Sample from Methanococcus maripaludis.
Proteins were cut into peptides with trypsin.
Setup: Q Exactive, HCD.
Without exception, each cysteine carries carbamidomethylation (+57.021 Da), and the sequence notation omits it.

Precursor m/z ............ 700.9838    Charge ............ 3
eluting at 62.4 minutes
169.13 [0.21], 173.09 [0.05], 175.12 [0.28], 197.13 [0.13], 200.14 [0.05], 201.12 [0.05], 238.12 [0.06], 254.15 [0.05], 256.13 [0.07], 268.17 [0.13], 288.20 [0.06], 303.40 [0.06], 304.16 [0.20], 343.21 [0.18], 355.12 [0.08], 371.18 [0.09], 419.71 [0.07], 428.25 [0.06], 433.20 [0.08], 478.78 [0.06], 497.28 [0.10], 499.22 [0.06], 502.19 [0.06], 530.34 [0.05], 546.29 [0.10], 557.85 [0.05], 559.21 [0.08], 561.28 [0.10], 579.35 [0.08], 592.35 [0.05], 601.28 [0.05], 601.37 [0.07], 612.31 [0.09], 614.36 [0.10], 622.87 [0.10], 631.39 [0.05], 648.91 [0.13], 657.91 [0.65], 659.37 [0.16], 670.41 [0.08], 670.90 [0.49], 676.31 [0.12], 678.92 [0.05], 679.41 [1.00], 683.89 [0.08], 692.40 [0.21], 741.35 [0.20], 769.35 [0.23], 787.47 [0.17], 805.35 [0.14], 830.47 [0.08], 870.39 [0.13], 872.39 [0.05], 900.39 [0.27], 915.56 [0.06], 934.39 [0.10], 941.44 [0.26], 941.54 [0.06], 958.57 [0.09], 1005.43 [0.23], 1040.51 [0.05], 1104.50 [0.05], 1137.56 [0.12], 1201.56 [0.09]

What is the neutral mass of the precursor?
2099.930 Da, from (m/z − 1.00728) × 3.

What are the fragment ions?
175.12 → y1 +R
343.21 → y3 +PA
561.28 → y5 +AM(ox)
676.31 → y6 +D
805.35 → y7 +E
934.39 → y8 +E
1005.43 → y9 +A
1104.50 → y10 +V
1201.56 → y11 +P
601.28 → y11^2+
355.12 → b3 +GCH
502.19 → b4 +F
559.21 → b5 +G
769.35 → b7 +PI
900.39 → b8 +M
499.22 → b9^2+ +P
497.28 → y5-64
612.31 → y6-64
870.39 → y8-64
941.44 → y9-64
1040.51 → y10-64
1137.56 → y11-64
741.35 → a7
872.39 → a8
268.17 → internal GPI

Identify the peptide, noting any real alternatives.
  GCHFGPIMPVAEEDAM(ox)PAR, 99%

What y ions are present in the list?
y1, y3, y5, y6, y7, y8, y9, y10 and y11.

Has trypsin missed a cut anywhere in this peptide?
No site was missed.

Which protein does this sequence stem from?
Fructose-1,6-bisphosphate aldolase/phosphatase (fbp, A0A2L1C9W3), residues 267 to 285.